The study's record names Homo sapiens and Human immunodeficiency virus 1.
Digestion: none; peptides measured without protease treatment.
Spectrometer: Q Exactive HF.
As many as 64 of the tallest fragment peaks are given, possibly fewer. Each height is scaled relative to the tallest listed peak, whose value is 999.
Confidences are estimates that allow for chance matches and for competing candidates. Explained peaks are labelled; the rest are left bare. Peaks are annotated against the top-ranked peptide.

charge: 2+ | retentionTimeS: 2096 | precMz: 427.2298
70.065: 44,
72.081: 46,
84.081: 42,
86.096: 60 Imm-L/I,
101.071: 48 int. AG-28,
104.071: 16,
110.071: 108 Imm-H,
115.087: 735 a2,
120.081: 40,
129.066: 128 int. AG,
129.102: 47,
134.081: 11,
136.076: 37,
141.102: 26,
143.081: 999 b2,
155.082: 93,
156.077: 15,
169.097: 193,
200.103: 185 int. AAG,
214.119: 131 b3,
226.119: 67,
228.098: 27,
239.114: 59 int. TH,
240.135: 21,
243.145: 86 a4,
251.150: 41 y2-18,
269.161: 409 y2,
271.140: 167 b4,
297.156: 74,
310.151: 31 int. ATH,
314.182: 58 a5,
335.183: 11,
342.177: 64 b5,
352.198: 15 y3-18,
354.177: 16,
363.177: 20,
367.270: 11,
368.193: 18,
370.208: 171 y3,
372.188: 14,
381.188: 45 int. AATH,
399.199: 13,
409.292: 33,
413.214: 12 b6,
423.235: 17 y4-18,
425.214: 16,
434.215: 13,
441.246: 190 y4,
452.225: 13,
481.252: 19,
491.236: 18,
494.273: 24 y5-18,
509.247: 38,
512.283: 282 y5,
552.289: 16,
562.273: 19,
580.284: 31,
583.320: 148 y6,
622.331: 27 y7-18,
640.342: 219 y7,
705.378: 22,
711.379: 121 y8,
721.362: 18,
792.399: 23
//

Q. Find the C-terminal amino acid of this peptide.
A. L/I = leucine or isoleucine.

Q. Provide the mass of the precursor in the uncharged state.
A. A neutral mass of 852.445 Da follows from (m/z − 1.00728) × 2.

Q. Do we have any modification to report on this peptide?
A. No, nothing to report.

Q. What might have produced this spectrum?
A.
1. AAAGAAATHL | 99%

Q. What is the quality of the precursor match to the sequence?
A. The computed m/z is 427.2300; the error is therefore -0.4 ppm.

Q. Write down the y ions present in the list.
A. y2, y3, y4, y5, y6, y7 and y8.

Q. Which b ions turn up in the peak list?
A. b2, b3, b4, b5 and b6.